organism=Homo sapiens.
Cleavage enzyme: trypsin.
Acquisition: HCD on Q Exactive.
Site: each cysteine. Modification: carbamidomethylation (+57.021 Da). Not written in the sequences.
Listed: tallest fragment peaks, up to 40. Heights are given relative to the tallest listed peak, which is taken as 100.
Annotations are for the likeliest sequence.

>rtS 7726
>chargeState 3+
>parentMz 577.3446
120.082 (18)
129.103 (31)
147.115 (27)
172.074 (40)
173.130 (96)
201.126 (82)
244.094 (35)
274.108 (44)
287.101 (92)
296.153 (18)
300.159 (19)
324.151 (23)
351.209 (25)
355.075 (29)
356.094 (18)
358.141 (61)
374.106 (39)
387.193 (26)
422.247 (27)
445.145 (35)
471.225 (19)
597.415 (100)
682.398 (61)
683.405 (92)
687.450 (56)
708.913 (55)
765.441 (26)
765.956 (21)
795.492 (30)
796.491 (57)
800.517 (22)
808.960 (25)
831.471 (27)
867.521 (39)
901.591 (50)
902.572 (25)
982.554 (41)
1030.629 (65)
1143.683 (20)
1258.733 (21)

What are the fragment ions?
129.103 = y1-H2O+, 147.115 = y1+, 173.130 = a2+, 201.126 = b2+, 274.108 = internal SAD, 300.159 = internal ADI, 387.193 = internal ISAD, 687.450 = y6+, 708.913 = y13++, 765.441 = y14++, 800.517 = y7+, 808.960 = y15++, 901.591 = y8+, 1030.629 = y9+, 1143.683 = y10+, 1258.733 = y11+

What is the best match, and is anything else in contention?
LSISADIETIGEILKK, 0.99